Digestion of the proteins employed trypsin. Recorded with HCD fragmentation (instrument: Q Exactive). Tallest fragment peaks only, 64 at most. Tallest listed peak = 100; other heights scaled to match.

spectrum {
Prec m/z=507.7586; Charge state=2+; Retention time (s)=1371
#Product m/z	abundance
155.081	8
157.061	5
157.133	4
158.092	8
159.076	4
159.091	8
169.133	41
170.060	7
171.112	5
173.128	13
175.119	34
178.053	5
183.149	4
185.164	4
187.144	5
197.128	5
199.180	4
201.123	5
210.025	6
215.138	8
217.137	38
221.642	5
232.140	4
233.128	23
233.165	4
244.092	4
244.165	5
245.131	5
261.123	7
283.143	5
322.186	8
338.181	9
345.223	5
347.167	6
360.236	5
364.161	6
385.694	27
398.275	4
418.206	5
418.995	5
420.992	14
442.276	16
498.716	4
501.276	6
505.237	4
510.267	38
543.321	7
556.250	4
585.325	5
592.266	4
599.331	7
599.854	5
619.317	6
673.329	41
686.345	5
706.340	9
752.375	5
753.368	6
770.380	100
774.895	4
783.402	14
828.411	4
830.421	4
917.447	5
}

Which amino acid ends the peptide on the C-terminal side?
Arginine, written R.

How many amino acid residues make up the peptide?
8 residues in total.

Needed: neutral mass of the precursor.
Result 1013.503 Da; calc: (m/z − 1.00728) × 2.

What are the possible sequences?
- IMPYSTFR | 98%

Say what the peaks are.
158.092 y1-NH3+ | 175.119 y1+ | 217.137 a2+ | 233.128 int PY-CO | 245.131 b2+ | 261.123 int PY | 322.186 y2+ | 385.694 y6++ | 510.267 y4+ | 673.329 y5+ | 752.375 y6-H2O+ | 770.380 y6+

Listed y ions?
y1, y2, y4, y5 and y6.

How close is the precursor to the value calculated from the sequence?
The mass error is +2.2 ppm, as the calculated m/z is 507.7575.